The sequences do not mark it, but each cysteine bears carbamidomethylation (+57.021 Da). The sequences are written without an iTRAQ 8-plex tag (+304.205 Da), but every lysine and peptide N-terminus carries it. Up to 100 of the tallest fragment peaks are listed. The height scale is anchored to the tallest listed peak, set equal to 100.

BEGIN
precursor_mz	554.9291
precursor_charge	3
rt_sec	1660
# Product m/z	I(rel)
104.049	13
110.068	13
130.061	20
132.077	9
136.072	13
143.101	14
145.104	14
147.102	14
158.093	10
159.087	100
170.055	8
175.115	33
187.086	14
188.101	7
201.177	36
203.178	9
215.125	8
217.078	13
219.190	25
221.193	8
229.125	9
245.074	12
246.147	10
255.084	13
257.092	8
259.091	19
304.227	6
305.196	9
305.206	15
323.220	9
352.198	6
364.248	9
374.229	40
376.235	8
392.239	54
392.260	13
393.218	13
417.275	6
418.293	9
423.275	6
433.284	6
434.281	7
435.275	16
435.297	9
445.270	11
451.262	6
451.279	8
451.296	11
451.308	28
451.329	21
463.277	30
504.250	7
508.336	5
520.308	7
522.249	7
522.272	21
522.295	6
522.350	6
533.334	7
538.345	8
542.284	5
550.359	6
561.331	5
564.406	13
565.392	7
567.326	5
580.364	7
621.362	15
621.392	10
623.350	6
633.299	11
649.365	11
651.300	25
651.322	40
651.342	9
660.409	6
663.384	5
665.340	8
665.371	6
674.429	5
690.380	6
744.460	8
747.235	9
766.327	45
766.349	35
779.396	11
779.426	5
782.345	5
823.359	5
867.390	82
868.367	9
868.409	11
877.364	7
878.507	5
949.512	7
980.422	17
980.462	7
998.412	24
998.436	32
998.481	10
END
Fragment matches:
ion	m/z
y1	175.115
y3	393.218
y4	522.272
y5	651.300
y6	766.327
y7	867.390
b1	392.239
b2	463.277
b3	649.365
y1-NH3	158.093
y2-NH3	229.125
y4-H2O	504.250
y5-H2O	633.299
b2-H2O	445.270
a1	364.248
a2	435.275
a3	621.362
Imm-M	104.049
Imm-W	159.087
cleaved tag	305.206
Putative peptide: SAWM(+15.99)TDEEFAR
Confidence: probable
Next best: SAW(+15.99)MTDEEFAR [unlikely]
Too few site-determining ions to place the modification firmly.
Elemental formula: C65[13C]7H107N18[15N]O24S | Error: -0.5 ppm | Matched intensity: 37% | Bonds covered: 9 of 10 | Residues whose order the peaks leave open: F9-A10

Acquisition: The sample originates from Arachis hypogaea. Conditions of this sample: run type: fraction series; material: shell; extract: high-pH reversed-phase peptide fraction; itraq channels: mixed treatment conditions. Enzyme used for proteolysis: trypsin. Data acquired on TripleTOF 5600.